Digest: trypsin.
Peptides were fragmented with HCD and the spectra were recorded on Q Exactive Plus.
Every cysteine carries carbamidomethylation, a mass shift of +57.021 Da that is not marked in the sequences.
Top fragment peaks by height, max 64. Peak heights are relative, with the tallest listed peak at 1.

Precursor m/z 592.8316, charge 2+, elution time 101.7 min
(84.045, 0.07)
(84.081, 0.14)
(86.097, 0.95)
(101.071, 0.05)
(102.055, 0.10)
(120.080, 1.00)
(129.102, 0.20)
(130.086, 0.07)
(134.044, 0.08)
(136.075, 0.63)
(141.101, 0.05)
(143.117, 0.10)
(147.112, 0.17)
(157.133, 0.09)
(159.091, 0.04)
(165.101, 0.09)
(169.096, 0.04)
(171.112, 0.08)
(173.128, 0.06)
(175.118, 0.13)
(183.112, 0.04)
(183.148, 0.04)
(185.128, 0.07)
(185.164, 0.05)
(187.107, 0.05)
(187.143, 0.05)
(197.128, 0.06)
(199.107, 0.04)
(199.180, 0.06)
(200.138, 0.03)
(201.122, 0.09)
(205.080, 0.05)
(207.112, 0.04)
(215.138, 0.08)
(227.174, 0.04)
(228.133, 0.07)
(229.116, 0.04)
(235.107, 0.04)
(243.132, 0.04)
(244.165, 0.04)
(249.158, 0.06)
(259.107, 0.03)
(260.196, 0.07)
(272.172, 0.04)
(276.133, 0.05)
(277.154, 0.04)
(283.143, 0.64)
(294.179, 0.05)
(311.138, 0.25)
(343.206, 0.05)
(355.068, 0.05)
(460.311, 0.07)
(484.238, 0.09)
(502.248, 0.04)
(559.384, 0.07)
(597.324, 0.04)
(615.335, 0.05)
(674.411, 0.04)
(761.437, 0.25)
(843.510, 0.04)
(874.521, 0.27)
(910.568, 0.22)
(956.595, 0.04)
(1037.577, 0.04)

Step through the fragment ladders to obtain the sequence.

With m/z 592.8316 and charge 2+, the precursor has a neutral mass of 1183.649 Da.

y ladder as read from the C-terminus, with water plus a proton (19.018) as the base:
y1 147.112: +128.094 = K
y2 260.196: +113.084 = L/I
y4 460.311: +200.115 = maybe L/I + S, or T + V; order not shown
y5 559.384: +99.073 = V
y6 674.411: +115.027 = a gap consistent with D
y7 761.437: +87.026 = S
y8 874.521: +113.084 = L/I
y9 1037.577: +163.056 = Y
From the last y ion up to MH+: 147.08 = F

Reading, N- to C-terminus: FYLS[gap 115.027]V[gap 200.115]LK (unresolved stretches are given as masses). Each L may be isoleucine.

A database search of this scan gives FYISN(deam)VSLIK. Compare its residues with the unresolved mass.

Gap 115.027 -> N(deam) (115.027)
Gap 200.115 -> SL (200.116)
Its calculated mass is 1183.649 Da, and the precursor gives 1183.649.

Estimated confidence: 0.99
Peak labels: 84.081 imm(K-NH3) | 86.097 imm(L/I) | 120.080 imm(F) | 129.102 y1-H2O | 130.086 y1-NH3 | 136.075 imm(Y) | 147.112 y1 | 169.096 internal-VS-H2O | 173.128 internal-IS-CO | 183.112 internal-IS-H2O | 187.107 internal-VS | 199.180 internal-LI-CO | 201.122 internal-IS | 227.174 internal-LI | 249.158 internal-YI-CO | 260.196 y2 | 277.154 internal-YI | 283.143 a2 | 311.138 b2 | 460.311 y4 | 559.384 y5 | 674.411 y6 | 761.437 y7 | 874.521 y8 | 1037.577 y9